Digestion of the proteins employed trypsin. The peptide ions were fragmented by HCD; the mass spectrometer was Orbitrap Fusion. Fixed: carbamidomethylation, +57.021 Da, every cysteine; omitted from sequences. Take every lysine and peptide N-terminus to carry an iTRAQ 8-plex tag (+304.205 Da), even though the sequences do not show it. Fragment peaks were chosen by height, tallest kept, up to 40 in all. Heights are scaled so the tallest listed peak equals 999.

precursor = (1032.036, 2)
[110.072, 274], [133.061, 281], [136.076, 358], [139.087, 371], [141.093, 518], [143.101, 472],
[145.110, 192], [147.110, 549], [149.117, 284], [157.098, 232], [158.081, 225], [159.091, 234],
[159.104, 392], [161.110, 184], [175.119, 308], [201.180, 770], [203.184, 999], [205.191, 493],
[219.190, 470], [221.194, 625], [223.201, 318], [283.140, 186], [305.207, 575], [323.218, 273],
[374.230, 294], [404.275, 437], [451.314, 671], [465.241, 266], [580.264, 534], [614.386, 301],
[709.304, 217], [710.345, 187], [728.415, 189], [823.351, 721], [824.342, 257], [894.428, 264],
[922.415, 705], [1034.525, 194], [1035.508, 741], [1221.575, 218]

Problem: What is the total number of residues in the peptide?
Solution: The peptide is 11 residues long.

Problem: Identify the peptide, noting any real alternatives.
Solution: CDENVLWLDYK
P(correct): 0.99

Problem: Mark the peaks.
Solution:
136.076  immonium Y
159.091  immonium W
305.207  cleaved tag
451.314  y1
465.241  b1
580.264  b2
614.386  y2
709.304  b3
823.351  b4
922.415  b5
1035.508  b6
1221.575  b7

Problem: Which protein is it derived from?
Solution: Pyruvate kinase (PKM, A0A0B8S031), residues 152 to 162.

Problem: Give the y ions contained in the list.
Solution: y1 and y2.